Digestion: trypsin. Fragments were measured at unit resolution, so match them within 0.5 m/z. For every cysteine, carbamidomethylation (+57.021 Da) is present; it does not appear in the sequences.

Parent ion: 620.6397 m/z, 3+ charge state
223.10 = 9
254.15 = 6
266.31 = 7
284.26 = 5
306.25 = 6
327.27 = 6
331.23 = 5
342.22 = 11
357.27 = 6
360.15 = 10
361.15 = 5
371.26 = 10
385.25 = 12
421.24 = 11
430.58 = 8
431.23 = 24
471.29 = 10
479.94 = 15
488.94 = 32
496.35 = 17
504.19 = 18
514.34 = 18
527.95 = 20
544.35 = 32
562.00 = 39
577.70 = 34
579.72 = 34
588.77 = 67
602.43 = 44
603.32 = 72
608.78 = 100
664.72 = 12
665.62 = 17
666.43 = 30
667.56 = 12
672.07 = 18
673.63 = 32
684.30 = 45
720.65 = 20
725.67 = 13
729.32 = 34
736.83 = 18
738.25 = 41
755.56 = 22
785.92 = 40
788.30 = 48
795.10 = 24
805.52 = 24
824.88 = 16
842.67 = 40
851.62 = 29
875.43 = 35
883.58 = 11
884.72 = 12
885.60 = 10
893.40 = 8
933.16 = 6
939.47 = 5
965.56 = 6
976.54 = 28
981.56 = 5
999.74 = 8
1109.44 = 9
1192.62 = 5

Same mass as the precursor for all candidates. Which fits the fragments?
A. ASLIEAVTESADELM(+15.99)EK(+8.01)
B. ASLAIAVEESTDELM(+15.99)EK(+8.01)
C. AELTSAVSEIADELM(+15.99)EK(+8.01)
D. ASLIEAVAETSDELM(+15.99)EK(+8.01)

Result: D, ASLIEAVAETSDELM(+15.99)EK(+8.01). A count of matched b and y ions gives 14 for A, 12 for B, 7 for C and 17 for D.

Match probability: 99%
Annotation:
mz,ion
284.26,y2
431.23,y3
544.35,y4
788.30,y6
875.43,y7
976.54,y8
488.94,y8^2
588.77,y10^2
738.25,y13^2
795.10,y14^2
851.62,y15^2
385.25,b4
514.34,b5
684.30,b7
755.56,b8
266.31,y2-18
479.94,y8-18^2
254.15,b3-18
496.35,b5-18
666.43,b7-18
527.95,b11-18^2
357.27,a4
673.63,y12^2 or y5
667.56,b7-18 isotope